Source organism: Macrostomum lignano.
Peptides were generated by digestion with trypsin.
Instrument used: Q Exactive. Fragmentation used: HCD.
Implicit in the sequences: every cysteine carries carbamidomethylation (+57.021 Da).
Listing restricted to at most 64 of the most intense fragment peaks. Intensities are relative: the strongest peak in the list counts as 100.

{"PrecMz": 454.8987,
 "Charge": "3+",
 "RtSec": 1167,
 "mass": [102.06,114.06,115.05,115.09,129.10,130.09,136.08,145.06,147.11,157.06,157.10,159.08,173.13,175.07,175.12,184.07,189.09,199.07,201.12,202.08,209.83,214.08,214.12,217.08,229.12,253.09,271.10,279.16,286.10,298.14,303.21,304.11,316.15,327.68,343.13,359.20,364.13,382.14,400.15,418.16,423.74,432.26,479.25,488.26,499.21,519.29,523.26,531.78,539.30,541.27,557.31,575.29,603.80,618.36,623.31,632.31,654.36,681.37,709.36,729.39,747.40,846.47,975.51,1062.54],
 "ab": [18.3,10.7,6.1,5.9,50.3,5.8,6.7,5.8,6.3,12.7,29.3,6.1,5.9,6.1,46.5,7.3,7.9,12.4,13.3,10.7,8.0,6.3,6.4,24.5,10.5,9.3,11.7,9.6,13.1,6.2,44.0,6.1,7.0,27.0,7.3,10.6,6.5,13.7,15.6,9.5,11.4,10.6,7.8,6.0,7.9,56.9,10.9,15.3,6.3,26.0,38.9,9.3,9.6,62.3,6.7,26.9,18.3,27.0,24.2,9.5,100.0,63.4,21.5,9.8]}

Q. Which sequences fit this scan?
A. VGGSSEVEVSEKR [99%]

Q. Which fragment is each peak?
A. 102.06 is imm(E), 115.05 is int GG, 129.10 is a(2), 145.06 is int GS, 157.06 is int SS-H2O, 157.10 is b(2), 175.07 is int SS, 175.12 is y(1), 184.07 is int GGS-H2O, 189.09 is int SE-CO, 199.07 is int SE-H2O, 201.12 is int EV-CO, 202.08 is int GGS, 214.12 is b(3), 217.08 is int SE, 229.12 is int EV, 286.10 is int SSE-H2O, 298.14 is int SEV-H2O, 303.21 is y(2), 304.11 is int SSE, 316.15 is int SEV, 423.74 is y(7)++, 432.26 is y(3), 479.25 is y(8)-H2O++, 488.26 is y(8)++, 499.21 is b(6)-H2O, 519.29 is y(4), 523.26 is y(9)-NH3++, 531.78 is y(9)++, 575.29 is y(10)++, 603.80 is y(11)++, 618.36 is y(5), 623.31 is y(12)-H2O++, 632.31 is y(12)++, 729.39 is y(6)-H2O, 747.40 is y(6), 846.47 is y(7), 975.51 is y(8), 1062.54 is y(9)

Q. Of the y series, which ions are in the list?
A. y1, y2, y3, y4, y5, y6, y7, y8, y9, y10, y11 and y12.

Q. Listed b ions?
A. b2 and b3.

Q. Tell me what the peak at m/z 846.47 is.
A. It is y(7) at m/z 846.47: the last 7 residues (VEVSEKR), charge 1+.